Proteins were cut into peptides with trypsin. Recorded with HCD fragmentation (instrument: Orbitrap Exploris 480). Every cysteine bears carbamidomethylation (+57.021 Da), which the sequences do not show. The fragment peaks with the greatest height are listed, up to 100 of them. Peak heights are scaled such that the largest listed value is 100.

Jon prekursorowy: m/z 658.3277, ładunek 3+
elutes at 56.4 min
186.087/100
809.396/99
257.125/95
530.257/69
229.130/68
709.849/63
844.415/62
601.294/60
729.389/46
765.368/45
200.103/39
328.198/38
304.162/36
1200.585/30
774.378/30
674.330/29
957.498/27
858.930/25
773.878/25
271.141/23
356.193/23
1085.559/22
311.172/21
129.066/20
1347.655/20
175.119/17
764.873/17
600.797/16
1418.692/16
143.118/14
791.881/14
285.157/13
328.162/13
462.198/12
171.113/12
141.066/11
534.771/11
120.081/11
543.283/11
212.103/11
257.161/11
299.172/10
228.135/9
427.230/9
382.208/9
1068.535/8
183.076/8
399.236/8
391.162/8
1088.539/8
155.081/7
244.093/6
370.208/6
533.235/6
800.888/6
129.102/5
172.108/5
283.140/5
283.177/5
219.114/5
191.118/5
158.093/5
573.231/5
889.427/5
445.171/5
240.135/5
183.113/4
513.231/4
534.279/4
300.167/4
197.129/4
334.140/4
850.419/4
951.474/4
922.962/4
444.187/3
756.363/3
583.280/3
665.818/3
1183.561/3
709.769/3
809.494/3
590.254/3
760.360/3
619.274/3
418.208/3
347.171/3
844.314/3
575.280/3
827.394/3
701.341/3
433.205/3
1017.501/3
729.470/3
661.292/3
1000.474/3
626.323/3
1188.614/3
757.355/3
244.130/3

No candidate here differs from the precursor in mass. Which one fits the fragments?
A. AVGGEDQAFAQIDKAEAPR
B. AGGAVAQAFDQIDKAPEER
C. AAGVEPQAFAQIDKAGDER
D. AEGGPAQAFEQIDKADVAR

Best fit: B
Matching the b and y ions to the spectrum gives 7 for A, 27 for B, 5 for C and 3 for D.

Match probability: 99%
Matched peaks: y1+ 175.119 | y2+ 304.162 | y3+ 433.205 | y4+ 530.257 | y5+ 601.294 | y6+ 729.389 | y7+ 844.415 | y8+ 957.498 | y9+ 1085.559 | y9++ 543.283 | y10+ 1200.585 | y10++ 600.797 | y11+ 1347.655 | y11++ 674.330 | y12+ 1418.692 | y12++ 709.849 | y13++ 773.878 | y14++ 809.396 | y15++ 858.930 | y17++ 922.962 | y18++ 951.474 | b2+ 129.066 | b3+ 186.087 | b4+ 257.125 | b5+ 356.193 | b6+ 427.230 | b8+ 626.323 | y4-NH3+ 513.231 | y5-H2O+ 583.280 | y7-NH3+ 827.394 | y9-NH3+ 1068.535 | y9-H2O++ 534.279 | y9-NH3++ 534.771 | y10-NH3+ 1183.561 | y11-NH3++ 665.818 | y12-NH3++ 701.341 | y13-H2O++ 764.873 | y13-NH3++ 765.368 | y14-NH3++ 800.888 | y15-NH3++ 850.419 | b9-NH3+ 756.363 | a3+ 158.093 | a4+ 229.130 | a5+ 328.198 | a6+ 399.236 | AV-CO internal 143.118 | AV internal 171.113 | AQ-CO internal 172.108 | AF-CO internal 191.118 | AQ internal 200.103 | AF internal 219.114 | GAV internal 228.135 | DQ internal 244.093 | DK internal 244.130 | AQA internal 271.141 | GGAV internal 285.157 | VAQ internal 299.172 | AFD internal 334.140 | QAF internal 347.171 | AVAQ internal 370.208 | FDQ internal 391.162 | AQAF internal 418.208 | QAFD internal 462.198 | immonium F 120.081 | y13++ isotope 774.378